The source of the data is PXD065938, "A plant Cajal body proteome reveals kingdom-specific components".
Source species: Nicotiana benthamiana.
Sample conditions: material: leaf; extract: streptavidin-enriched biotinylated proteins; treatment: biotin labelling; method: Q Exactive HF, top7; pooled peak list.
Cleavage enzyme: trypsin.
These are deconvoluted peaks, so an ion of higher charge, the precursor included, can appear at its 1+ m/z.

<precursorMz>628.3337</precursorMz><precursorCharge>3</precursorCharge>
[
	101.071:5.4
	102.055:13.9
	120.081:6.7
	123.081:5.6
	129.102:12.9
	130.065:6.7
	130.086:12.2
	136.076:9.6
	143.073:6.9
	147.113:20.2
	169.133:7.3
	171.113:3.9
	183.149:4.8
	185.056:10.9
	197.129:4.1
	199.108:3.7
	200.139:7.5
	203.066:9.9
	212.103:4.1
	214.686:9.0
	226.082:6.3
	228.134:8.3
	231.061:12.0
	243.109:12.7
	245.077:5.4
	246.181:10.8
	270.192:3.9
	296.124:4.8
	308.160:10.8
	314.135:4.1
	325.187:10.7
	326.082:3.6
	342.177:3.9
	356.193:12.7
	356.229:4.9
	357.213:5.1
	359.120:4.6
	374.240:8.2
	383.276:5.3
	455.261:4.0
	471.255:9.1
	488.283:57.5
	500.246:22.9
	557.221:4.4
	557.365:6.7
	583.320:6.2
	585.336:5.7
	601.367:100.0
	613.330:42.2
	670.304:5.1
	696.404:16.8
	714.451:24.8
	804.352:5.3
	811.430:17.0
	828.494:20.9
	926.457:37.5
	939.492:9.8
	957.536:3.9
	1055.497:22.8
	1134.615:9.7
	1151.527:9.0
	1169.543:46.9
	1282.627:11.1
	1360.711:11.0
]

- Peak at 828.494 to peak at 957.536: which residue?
  Spacing 129.042 -> glutamate (E), residue mass 129.043.

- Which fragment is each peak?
  101.071 [Q immonium], 102.055 [E immonium], 129.102 [y1-H2O], 130.086 [y1-NH3], 147.113 [y1], 171.113 [int(PT-CO)], 199.108 [int(PT)], 200.139 [int(NL-CO)], 203.066 [a2], 228.134 [int(NL)], 231.061 [b2], 243.109 [int(NQ)], 245.077 [int(DE)], 246.181 [y2], 270.192 [int(LR)], 296.124 [int(PTD-H2O)], 314.135 [int(PTD)], 342.177 [int(NQV)], 356.193 [int(LNQ)], 356.229 [y3-H2O], 357.213 [y3-NH3], 359.120 [int(DEN)], 374.240 [y3], 383.276 [int(LRL)], 455.261 [int(NLLN)], 471.255 [y4-NH3], 488.283 [y4], 500.246 [b4], 557.221 [int(PTDEN)], 585.336 [a5], 601.367 [y5], 613.330 [b5], 670.304 [int(PTDENL)], 714.451 [y6], 811.430 [b7], 828.494 [y7], 926.457 [b8], 957.536 [y8], 1055.497 [b9], 1151.527 [b10-H2O], 1169.543 [b10], 1282.627 [b11]

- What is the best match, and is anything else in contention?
  DDLRLPTDENLLNQVK
Probability: 99%

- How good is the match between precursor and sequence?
  Computed m/z 628.3338, giving -0.2 ppm error.

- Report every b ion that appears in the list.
  b2, b4, b5, b7, b8, b9, b10 and b11.

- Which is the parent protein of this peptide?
  Eukaryotic translation initiation factor 5A (LOC107788880, A0A1S3ZPB2, Nicotiana tabacum), residues 113 to 128.